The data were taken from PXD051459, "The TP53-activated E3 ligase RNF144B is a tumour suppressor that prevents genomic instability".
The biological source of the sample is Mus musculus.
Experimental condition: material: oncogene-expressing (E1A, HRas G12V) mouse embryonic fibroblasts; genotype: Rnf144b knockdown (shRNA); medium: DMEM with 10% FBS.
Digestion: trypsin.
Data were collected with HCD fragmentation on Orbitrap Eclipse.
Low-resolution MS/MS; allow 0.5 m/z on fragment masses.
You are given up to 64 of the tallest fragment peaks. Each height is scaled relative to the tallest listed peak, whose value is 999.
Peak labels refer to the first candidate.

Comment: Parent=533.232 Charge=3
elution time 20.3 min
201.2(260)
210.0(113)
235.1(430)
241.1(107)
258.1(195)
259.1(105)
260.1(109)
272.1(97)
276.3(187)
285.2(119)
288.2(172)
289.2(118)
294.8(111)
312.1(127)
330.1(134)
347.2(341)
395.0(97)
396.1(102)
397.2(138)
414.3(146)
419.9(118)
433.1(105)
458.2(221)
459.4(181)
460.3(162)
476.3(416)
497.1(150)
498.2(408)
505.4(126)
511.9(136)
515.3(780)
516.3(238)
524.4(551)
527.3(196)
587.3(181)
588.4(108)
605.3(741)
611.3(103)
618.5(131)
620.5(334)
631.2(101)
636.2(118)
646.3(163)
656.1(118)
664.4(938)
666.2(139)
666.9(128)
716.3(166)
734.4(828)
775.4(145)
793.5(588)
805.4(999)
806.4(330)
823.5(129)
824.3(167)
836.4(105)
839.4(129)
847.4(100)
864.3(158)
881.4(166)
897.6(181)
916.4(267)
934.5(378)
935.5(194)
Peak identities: 276.3 [y2] | 347.2 [y3] | 605.3 [y5] | 734.4 [y6] | 805.4 [y7] | 934.5 [y8] | 235.1 [b2] | 664.4 [b7] | 793.5 [b8] | 397.2 [b8^2] | 587.3 [y5-H2O] | 716.3 [y6-H2O] | 515.3 [b6-H2O] | 646.3 [b7-H2O] | 775.4 [b8-H2O] | 458.2 [b5-H2O or y4-H2O] | 476.3 [y4 or b5] | 516.3 [b6-H2O+i] | 806.4 [y7+i] | 935.5 [y8+i]
Putative IDs:
1. HPGPSGMEAEEEAEK	firm, 99%
Molecular formula: C65H100N18O27S; Calculated mass: 1596.6726 Da; Explained intensity: 55%; Bond coverage: 7 of 14; Protein: Phostensin (Ppp1r18, Q8BQ30); Protein's organism: Mus musculus; Measured neutral mass: 1596.674 Da